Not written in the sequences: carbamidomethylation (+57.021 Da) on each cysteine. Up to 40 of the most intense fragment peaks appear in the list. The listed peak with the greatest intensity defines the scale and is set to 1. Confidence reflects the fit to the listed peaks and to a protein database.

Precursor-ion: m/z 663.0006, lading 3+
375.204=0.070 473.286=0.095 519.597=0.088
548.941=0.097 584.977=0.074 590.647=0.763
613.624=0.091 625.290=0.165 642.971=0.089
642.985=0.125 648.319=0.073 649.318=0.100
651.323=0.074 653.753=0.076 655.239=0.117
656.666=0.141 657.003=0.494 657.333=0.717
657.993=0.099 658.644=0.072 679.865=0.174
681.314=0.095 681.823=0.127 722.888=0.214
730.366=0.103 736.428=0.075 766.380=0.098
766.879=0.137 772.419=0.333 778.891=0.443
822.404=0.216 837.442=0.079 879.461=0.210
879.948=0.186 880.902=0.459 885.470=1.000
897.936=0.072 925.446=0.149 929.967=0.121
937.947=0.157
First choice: LLDNGLIM[+15.9949]QGEYDAYKK (tentative, 60%) / GCPEVSSQALEDLKVQAR (speculative, 15%)
Interpreted peaks under the best match: 657.003: prec-H2O+++, 657.333: prec-NH3+++, 681.314: y(11)++, 766.380: y(13)++, 766.879: y(13)++ isotope, 880.902: y(15)++

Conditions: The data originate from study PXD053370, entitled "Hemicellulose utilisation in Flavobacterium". The sample under study is from Flavobacterium sp. F52. Sample details: material: whole cells; medium: minimal A medium with glucose. The digest was prepared with trypsin. The instrument used was Orbitrap Fusion.